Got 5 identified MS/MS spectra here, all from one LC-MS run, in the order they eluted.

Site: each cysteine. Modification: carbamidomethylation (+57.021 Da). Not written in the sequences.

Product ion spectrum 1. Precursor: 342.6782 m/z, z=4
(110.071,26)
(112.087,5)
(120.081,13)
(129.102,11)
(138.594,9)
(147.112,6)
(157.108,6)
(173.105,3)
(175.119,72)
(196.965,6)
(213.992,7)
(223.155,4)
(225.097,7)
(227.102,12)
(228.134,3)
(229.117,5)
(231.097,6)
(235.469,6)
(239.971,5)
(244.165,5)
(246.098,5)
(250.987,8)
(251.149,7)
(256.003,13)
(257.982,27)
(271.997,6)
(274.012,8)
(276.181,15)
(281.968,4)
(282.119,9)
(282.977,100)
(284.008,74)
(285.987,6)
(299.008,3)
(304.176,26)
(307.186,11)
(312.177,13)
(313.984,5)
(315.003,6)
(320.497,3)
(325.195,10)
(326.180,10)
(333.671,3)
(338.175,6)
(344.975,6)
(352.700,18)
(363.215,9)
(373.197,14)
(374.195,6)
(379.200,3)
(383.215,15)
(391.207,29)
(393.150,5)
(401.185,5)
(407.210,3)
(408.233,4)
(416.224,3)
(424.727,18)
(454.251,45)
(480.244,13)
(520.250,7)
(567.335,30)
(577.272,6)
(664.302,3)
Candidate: RFSQ[Deamidated]GSHLAAHR
Match probability: 0.99
Next best: none found
Calculated monoisotopic mass: 1366.6854 Da
Stretches of unproven order: R1-F2
Peak labels: 175.119 y1, 312.177 y2, 383.215 y3, 454.251 y4, 567.335 y5, 352.700 y6 2+, 235.469 y6 3+, 424.727 y8 2+, 304.176 b2, 391.207 b3, 520.250 b4, 577.272 b5, 664.302 b6, 401.185 b7 2+, 157.108 y1-H2O, 480.244 y9-H2O 2+, 373.197 b3-H2O, 276.181 a2, 363.215 a3, 338.175 precursor-H2O 4+, 223.155 int(HL-CO), 225.097 int(SH), 251.149 int(HL), 282.119 int(GSH), 110.071 immonium H, 112.087 immonium R-NH3, 120.081 immonium F

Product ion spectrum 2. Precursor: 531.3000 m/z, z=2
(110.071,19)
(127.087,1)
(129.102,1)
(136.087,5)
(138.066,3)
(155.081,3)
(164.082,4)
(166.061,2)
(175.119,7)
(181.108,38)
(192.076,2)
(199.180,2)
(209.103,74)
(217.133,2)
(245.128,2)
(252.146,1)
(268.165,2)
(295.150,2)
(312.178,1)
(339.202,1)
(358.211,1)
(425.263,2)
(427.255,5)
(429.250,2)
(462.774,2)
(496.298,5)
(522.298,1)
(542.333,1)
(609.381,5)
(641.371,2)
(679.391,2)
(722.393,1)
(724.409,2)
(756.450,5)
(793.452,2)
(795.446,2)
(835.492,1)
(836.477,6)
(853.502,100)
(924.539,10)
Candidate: HAPFLALHR
Match probability: 0.90
Next best: none found
Calculated monoisotopic mass: 1060.5930 Da
Stretches of unproven order: none
Peak labels: 175.119 y1, 312.178 y2, 425.263 y3, 496.298 y4, 609.381 y5, 756.450 y6, 853.502 y7, 427.255 y7 2+, 924.539 y8, 462.774 y8 2+, 209.103 b2, 295.150 y2-NH3, 836.477 y7-NH3, 181.108 a2, 522.298 precursor-H2O 2+, 217.133 int(PF-CO), 245.128 int(PF), 358.211 int(PFL), 429.250 int(APFL), 542.333 int(PFLAL), 679.391 int(PFLALH), 110.071 immonium H

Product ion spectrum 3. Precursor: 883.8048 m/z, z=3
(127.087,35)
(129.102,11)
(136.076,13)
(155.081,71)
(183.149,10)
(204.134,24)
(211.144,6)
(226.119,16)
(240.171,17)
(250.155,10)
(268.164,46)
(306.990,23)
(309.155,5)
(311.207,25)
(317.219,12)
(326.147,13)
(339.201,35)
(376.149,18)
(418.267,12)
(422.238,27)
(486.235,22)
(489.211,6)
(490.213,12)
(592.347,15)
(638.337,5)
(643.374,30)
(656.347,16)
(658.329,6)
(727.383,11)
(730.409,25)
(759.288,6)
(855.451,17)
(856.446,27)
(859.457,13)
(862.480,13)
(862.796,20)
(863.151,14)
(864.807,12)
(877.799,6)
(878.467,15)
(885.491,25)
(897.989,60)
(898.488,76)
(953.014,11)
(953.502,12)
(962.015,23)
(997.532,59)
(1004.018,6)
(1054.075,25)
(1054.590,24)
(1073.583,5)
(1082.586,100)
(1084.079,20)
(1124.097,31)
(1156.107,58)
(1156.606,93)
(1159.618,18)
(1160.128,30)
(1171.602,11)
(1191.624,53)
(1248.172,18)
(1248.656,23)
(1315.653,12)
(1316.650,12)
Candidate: GPLAM[Oxidation]GLAQPRLLSGPSQESPQTLGK
Match probability: 0.99
Next best: none found
Calculated monoisotopic mass: 2648.3956 Da
Stretches of unproven order: G1-P2, P10-L13, S14-G15, P16-Q18, P21-Q22, G25-K26
Peak labels: 204.134 y2, 317.219 y3, 418.267 y4, 643.374 y6, 730.409 y7, 859.457 y8, 1171.602 y11, 1315.653 y13, 658.329 y13 2+, 897.989 y17 2+, 962.015 y18 2+, 997.532 y19 2+, 1054.075 y20 2+, 1082.586 y21 2+, 1156.107 y22 2+, 1191.624 y23 2+, 1248.172 y24 2+, 155.081 b2, 268.164 b3, 339.201 b4, 486.235 b5, 656.347 b7, 727.383 b8, 855.451 b9, 1004.018 b20 2+, 129.102 y1-H2O, 953.014 y18-H2O 2+, 953.502 y18-NH3 2+, 1073.583 y21-H2O 2+, 250.155 b3-H2O, 422.238 b5-CH4SO, 592.347 b7-CH4SO, 638.337 b7-H2O, 127.087 a2, 240.171 a3, 311.207 a4, 877.799 precursor-H2O 3+, 183.149 int(PL-CO), 211.144 int(PL), 226.119 int(QP), 898.488 y17 2+ isotope, 1156.606 y22 2+ isotope, 1316.650 y13 isotope

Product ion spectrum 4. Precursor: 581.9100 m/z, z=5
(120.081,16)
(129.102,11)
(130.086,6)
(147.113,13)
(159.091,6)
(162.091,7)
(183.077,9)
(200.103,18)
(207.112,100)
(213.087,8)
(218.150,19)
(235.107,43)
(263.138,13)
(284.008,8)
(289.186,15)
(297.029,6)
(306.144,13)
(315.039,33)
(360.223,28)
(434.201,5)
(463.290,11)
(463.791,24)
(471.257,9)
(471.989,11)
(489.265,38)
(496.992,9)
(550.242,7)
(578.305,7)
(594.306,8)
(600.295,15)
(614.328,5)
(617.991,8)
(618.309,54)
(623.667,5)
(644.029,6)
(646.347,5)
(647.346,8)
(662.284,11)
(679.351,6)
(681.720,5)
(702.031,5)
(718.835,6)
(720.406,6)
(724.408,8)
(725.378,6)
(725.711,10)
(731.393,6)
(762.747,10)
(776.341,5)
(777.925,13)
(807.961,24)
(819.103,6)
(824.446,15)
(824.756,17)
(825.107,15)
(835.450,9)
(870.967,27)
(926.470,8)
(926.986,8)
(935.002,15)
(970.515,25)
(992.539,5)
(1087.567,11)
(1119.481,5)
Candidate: SFAQWDQLVAHKRVHVAEALEEAAAK selected as M+1
Match probability: 0.90
Next best: none found
Calculated monoisotopic mass: 2903.5042 Da
Stretches of unproven order: S1-F2, W5-A19
Peak labels: 147.113 y1, 218.150 y2, 289.186 y3, 360.223 y4, 489.265 y5, 618.309 y6, 731.393 y7, 824.446 y22 3+, 235.107 b2, 306.144 b3, 434.201 b4, 1087.567 b19 2+, 725.378 b19 3+, 129.102 y1-H2O, 130.086 y1-NH3, 471.257 y5-H2O, 600.295 y6-H2O, 207.112 a2, 578.305 precursor-NH3 5+, 200.103 int(AQ), 120.081 immonium F, 159.091 immonium W, 725.711 b19 3+ isotope

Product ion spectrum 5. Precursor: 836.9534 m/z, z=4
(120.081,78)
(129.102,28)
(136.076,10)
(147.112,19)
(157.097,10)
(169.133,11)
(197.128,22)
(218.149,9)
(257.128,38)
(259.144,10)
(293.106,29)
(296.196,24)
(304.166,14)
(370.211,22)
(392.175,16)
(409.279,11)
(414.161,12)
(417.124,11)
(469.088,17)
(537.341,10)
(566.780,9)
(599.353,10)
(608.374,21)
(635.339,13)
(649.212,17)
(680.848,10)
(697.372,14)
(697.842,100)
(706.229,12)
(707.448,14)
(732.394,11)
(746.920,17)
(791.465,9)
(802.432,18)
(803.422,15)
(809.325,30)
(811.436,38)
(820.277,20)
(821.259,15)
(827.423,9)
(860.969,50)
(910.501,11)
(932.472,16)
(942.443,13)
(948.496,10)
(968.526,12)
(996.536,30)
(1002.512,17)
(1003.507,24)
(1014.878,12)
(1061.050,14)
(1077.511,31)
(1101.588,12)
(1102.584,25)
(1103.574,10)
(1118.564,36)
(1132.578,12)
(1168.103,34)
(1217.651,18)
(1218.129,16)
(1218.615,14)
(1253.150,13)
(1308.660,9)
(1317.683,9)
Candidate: GVFPVVIQAVVDEGDVVEVTGHAHVLLAAFEK
Match probability: 0.99
Next best: none found
Calculated monoisotopic mass: 3343.7816 Da
Stretches of unproven order: G1-V2, P4-V6, I7-Q8, A9-V10, G14-D15, T20-V25, L26-E31
Peak labels: 147.112 y1, 791.465 y7, 697.372 y13 2+, 746.920 y14 2+, 811.436 y15 2+, 860.969 y16 2+, 910.501 y17 2+, 996.536 y19 2+, 1061.050 y20 2+, 1118.564 y21 2+, 1168.103 y22 2+, 1253.150 y24 2+, 157.097 b2, 304.166 b3, 599.353 b6, 802.432 y15-H2O 2+, 1308.660 y25-NH3 2+, 129.102 a2, 296.196 int(PVV), 409.279 int(PVVI), 417.124 int(DEGD), 537.341 int(PVVIQ), 608.374 int(PVVIQA), 120.081 immonium F

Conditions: Organism(s): Homo sapiens. The digesting enzyme was trypsin. Peptide fragmentation: HCD.